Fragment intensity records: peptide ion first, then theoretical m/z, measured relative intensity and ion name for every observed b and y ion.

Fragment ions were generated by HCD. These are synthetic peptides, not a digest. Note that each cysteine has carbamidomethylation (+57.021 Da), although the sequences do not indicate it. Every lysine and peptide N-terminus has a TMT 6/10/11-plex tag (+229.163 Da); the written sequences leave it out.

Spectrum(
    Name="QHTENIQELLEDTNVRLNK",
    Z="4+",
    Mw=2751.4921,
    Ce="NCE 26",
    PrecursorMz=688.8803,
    peak_list=[(298.671, 0.040, "b3²⁺"), (358.229, 0.020, "b1"), (363.193, 0.110, "b4²⁺"), (376.276, 0.030, "y1"), (380.256, 0.030, "y4²⁺"), (420.214, 0.520, "b5²⁺"), (429.790, 0.010, "y5²⁺"), (476.756, 0.440, "b6²⁺"), (477.610, 0.010, "y10³⁺"), (486.811, 0.030, "y6²⁺"), (495.288, 0.060, "b2"), (515.305, 0.020, "y11³⁺"), (537.335, 0.170, "y7²⁺"), (540.785, 0.540, "b7²⁺"), (594.849, 0.320, "y8²⁺"), (596.335, 0.050, "b3"), (601.005, 0.080, "y13³⁺"), (603.403, 0.010, "y3"), (605.307, 1.000, "b8²⁺"), (638.700, 0.010, "y14³⁺"), (659.370, 0.920, "y9²⁺"), (661.849, 0.570, "b9²⁺"), (715.912, 1.000, "y10²⁺"), (718.391, 0.140, "b10²⁺"), (725.378, 0.090, "b4"), (772.454, 0.590, "y11²⁺"), (782.912, 0.070, "b11²⁺"), (836.975, 0.710, "y12²⁺"), (839.421, 0.090, "b5"), (840.426, 0.070, "b12²⁺"), (901.004, 0.480, "y13²⁺"), (952.505, 0.110, "b6"), (957.547, 0.050, "y14²⁺"), (1014.568, 0.050, "y15²⁺"), (1080.564, 0.020, "b7")]
)

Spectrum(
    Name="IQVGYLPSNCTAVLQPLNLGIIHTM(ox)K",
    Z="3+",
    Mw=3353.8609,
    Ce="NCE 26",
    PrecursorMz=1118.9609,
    peak_list=[(522.807, 0.111, "y7²⁺"), (570.381, 0.111, "b3"), (624.359, 0.111, "y3"), (741.439, 0.667, "y11²⁺"), (761.418, 0.222, "y4"), (790.466, 0.222, "b5"), (862.010, 0.222, "y13²⁺"), (874.502, 0.222, "y5"), (903.550, 1.000, "b6"), (1044.607, 0.222, "y7"), (1226.666, 0.111, "y20²⁺"), (1481.871, 0.444, "y11")]
)

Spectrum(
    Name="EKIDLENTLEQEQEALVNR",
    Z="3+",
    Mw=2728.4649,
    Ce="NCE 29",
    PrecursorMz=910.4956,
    peak_list=[(175.119, 0.090, "y1"), (289.162, 0.120, "y2"), (358.739, 0.040, "b2²⁺"), (359.213, 0.040, "b1"), (388.230, 0.130, "y3"), (415.281, 0.050, "b3²⁺"), (472.794, 1.000, "b4²⁺"), (501.314, 0.100, "y4"), (529.337, 0.110, "b5²⁺"), (572.352, 0.230, "y5"), (593.858, 0.350, "b6²⁺"), (650.879, 0.400, "b7²⁺"), (701.394, 0.760, "y6"), (716.471, 0.020, "b2"), (757.945, 0.330, "b9²⁺"), (822.466, 0.520, "b10²⁺"), (829.453, 0.280, "y7"), (886.496, 0.240, "b11²⁺"), (944.582, 0.100, "b4"), (951.017, 0.190, "b12²⁺"), (958.495, 0.290, "y8"), (1015.046, 0.090, "b13²⁺"), (1057.666, 0.040, "b5"), (1079.568, 0.130, "b14²⁺"), (1086.554, 0.350, "y9"), (1115.086, 0.110, "b15²⁺"), (1171.628, 0.070, "b16²⁺"), (1186.137, 0.030, "y18²⁺"), (1186.708, 0.100, "b6"), (1215.596, 0.450, "y10"), (1221.162, 0.040, "b17²⁺"), (1278.184, 0.080, "b18²⁺"), (1300.751, 0.060, "b7"), (1328.680, 0.180, "y11"), (1401.799, 0.050, "b8"), (1429.728, 0.090, "y12"), (1514.883, 0.040, "b9"), (1543.771, 0.100, "y13"), (1643.926, 0.040, "b10"), (1672.814, 0.030, "y14"), (1771.984, 0.010, "b11"), (1785.898, 0.140, "y15"), (1900.925, 0.020, "y16")]
)

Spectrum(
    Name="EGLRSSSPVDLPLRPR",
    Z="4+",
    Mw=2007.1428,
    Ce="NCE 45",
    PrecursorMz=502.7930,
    peak_list=[(175.119, 0.360, "y1"), (214.640, 0.010, "y3²⁺"), (271.182, 0.040, "y4²⁺"), (272.172, 0.370, "y2"), (319.708, 0.840, "y5²⁺"), (343.213, 0.120, "b4²⁺"), (354.885, 0.010, "y9³⁺"), (359.213, 0.170, "b1"), (376.250, 1.000, "y6²⁺"), (386.729, 0.030, "b5²⁺"), (416.234, 0.420, "b2"), (428.273, 0.050, "y3"), (430.245, 0.110, "b6²⁺"), (433.764, 0.050, "y7²⁺"), (473.761, 0.840, "b7²⁺"), (522.288, 0.090, "b8²⁺"), (529.318, 0.230, "b3"), (531.825, 0.110, "y9²⁺"), (541.357, 0.100, "y4"), (550.653, 0.010, "y15³⁺"), (571.822, 0.110, "b9²⁺"), (575.341, 0.020, "y10²⁺"), (618.857, 0.020, "y11²⁺"), (629.335, 0.790, "b10²⁺"), (638.410, 0.340, "y5"), (662.373, 0.040, "y12²⁺"), (685.878, 0.030, "b11²⁺"), (751.494, 0.090, "y6"), (825.476, 0.020, "y15²⁺"), (859.484, 0.020, "b6"), (866.521, 0.050, "y7"), (946.516, 0.030, "b7"), (965.589, 0.010, "y8"), (1257.664, 0.030, "b10")]
)

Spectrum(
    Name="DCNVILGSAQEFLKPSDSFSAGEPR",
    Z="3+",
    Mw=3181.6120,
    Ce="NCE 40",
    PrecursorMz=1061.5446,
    peak_list=[(175.119, 0.240, "y1"), (272.172, 1.000, "y2"), (345.197, 0.270, "b1"), (401.214, 0.010, "y3"), (458.236, 0.060, "y4"), (505.228, 0.170, "b2"), (529.273, 0.060, "y5"), (575.262, 0.010, "y11²⁺"), (616.305, 0.070, "y6"), (619.271, 0.810, "b3"), (718.339, 0.940, "b4"), (753.891, 0.060, "y12²⁺"), (763.373, 0.060, "y7"), (810.433, 0.020, "y13²⁺"), (831.423, 0.720, "b5"), (850.405, 0.710, "y8"), (883.967, 0.030, "y14²⁺"), (944.507, 0.310, "b6"), (965.432, 0.060, "y9"), (1001.529, 0.140, "b7"), (1012.518, 0.010, "y16²⁺"), (1017.558, 0.070, "b14²⁺"), (1052.464, 0.070, "y10"), (1088.561, 0.130, "b8"), (1120.063, 0.020, "y19²⁺"), (1149.517, 0.730, "y11"), (1159.598, 0.090, "b9"), (1167.114, 0.010, "b17²⁺"), (1176.605, 0.040, "y20²⁺"), (1233.147, 0.010, "y21²⁺"), (1287.656, 0.060, "b10"), (1416.699, 0.070, "b11"), (1506.775, 0.080, "y12"), (1563.767, 0.050, "b12"), (1619.859, 0.040, "y13"), (1676.852, 0.030, "b13"), (1766.927, 0.040, "y14"), (1895.970, 0.020, "y15")]
)

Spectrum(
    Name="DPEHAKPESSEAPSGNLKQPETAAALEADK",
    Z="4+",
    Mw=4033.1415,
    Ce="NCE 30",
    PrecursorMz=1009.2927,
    peak_list=[(345.197, 0.667, "b1"), (376.276, 0.667, "y1"), (568.827, 1.000, "b6²⁺"), (868.946, 0.667, "b12²⁺"), (897.483, 0.667, "b19³⁺"), (1230.658, 0.667, "y29³⁺"), (1344.721, 0.333, "y11"), (1345.721, 0.333, "b19²⁺")]
)

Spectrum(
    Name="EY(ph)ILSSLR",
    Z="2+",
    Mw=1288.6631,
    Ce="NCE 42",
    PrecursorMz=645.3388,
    peak_list=[(175.119, 1.000, "y1"), (288.203, 0.170, "y2"), (359.213, 0.340, "b1"), (375.235, 0.180, "y3"), (462.267, 0.180, "y4"), (575.351, 0.130, "y5"), (602.242, 0.460, "b2"), (688.435, 0.060, "y6"), (715.327, 0.560, "b3"), (828.411, 0.270, "b4"), (915.443, 0.040, "b5"), (931.465, 0.080, "y7"), (1002.475, 0.020, "b6")]
)

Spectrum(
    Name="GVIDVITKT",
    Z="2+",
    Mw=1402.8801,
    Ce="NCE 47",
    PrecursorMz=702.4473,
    peak_list=[(287.192, 0.290, "b1"), (386.260, 0.300, "b2"), (477.323, 0.090, "y2"), (499.344, 0.110, "b3"), (578.371, 0.110, "y3"), (614.371, 1.000, "b4"), (691.455, 0.050, "y4"), (713.440, 0.200, "b5"), (790.524, 0.030, "y5"), (826.524, 0.070, "b6"), (905.551, 0.020, "y6"), (927.571, 0.010, "b7")]
)

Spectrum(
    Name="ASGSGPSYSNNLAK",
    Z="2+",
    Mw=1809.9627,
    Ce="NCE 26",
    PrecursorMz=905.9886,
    peak_list=[(301.207, 0.490, "b1"), (376.276, 1.000, "y1"), (388.239, 0.380, "b2"), (445.261, 0.250, "b3"), (447.313, 0.660, "y2"), (532.293, 0.510, "b4"), (560.397, 0.200, "y3"), (589.314, 0.470, "b5"), (640.346, 0.070, "y10²⁺"), (674.440, 0.680, "y4"), (683.862, 0.070, "y11²⁺"), (755.889, 0.210, "y13²⁺"), (773.399, 0.170, "b7"), (788.483, 0.210, "y5"), (875.515, 0.470, "y6"), (936.462, 0.380, "b8"), (1023.494, 0.180, "b9"), (1038.578, 0.160, "y7"), (1137.537, 0.140, "b10"), (1222.663, 0.340, "y9"), (1251.580, 0.270, "b11"), (1279.684, 0.420, "y10"), (1364.664, 0.310, "b12"), (1366.716, 0.160, "y11"), (1423.738, 0.230, "y12"), (1435.702, 0.620, "b13"), (1510.770, 0.390, "y13")]
)

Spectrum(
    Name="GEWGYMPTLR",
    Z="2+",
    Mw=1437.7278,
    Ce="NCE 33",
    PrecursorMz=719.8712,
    peak_list=[(175.119, 1.000, "y1"), (287.192, 0.071, "b1"), (288.203, 0.143, "y2"), (416.234, 0.357, "b2"), (486.303, 0.143, "y4"), (602.314, 0.143, "b3"), (659.335, 0.143, "b4"), (822.398, 0.500, "b5"), (837.429, 0.143, "y7"), (953.439, 0.643, "b6"), (1023.508, 0.286, "y8")]
)

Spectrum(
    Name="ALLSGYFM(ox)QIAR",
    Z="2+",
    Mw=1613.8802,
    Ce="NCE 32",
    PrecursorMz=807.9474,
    peak_list=[(175.119, 0.430, "y1"), (246.156, 0.080, "y2"), (301.207, 0.820, "b1"), (359.240, 0.050, "y3"), (414.291, 1.000, "b2"), (487.299, 0.090, "y4"), (527.375, 0.810, "b3"), (614.407, 0.300, "b4"), (634.334, 0.030, "y5"), (671.429, 0.200, "b5"), (781.403, 0.030, "y6"), (834.492, 0.510, "b6"), (944.466, 0.030, "y7"), (981.561, 0.320, "b7"), (1001.487, 0.120, "y8"), (1128.596, 0.120, "b8"), (1201.603, 0.170, "y10"), (1256.655, 0.090, "b9"), (1314.688, 0.140, "y11"), (1369.739, 0.040, "b10"), (1440.776, 0.060, "b11")]
)